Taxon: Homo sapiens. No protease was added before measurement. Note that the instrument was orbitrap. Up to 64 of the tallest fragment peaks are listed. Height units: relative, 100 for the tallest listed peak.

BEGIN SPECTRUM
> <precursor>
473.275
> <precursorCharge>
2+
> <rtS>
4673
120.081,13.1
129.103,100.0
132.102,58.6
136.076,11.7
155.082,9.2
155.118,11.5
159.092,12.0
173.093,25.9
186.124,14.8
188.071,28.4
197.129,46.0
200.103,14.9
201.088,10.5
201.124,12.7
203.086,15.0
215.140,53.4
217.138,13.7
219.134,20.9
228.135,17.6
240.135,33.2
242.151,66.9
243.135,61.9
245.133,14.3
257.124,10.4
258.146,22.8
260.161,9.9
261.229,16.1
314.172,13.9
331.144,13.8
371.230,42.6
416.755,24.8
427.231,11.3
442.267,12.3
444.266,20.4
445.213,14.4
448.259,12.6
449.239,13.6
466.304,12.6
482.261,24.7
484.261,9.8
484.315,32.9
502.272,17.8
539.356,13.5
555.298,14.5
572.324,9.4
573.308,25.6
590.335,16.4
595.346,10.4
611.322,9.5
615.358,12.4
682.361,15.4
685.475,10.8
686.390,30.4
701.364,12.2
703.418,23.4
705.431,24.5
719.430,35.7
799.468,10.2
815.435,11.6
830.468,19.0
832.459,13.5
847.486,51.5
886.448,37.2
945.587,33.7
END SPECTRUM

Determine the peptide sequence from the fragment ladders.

A precursor at m/z 473.275 with charge 2+ means a neutral mass of 944.535 Da.

Starting from water plus a proton (19.018), the y series reads from the C-terminus:
y1 132.102: +113.084 = L/I
y2 260.161: +128.059 = Q
y(n) 703.418: +443.257 = a gap of unknown composition
y(n) 832.459: +129.041 = E
Whole peptide (MH+) minus the last y ion: 113.08 = L/I

b-ion series, N-terminus onward, starting at 1.007 (a proton):
b2 243.135: +242.128 = a gap that may be E + L/I, or K + N (this step gives no order)
b3 371.230: +128.095 = K
b4 484.315: +113.085 = L/I
b5 615.358: +131.043 = M
b6 686.390: +71.032 = A
Remaining mass between the last b ion and MH+ - H2O: 241.14 = a gap that may be L/I + Q (this step gives no order)

Peptide matched to the spectrum: IEKIMAQI, computed mass 944.536 Da. The steps do not tell L from I, so the letters chosen there are not shown by the ladders.

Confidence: 0.99
Annotation:
132.102	y1
215.140	a2
242.151	y2-H2O
243.135	b2
260.161	y2
314.172	y3-NH3
331.144	internal MAQ
371.230	b3
444.266	internal KIMA
445.213	y4-NH3
466.304	b4-H2O
484.315	b4
502.272	internal EKIM
615.358	b5
686.390	b6
703.418	y6
815.435	y7-NH3
832.459	y7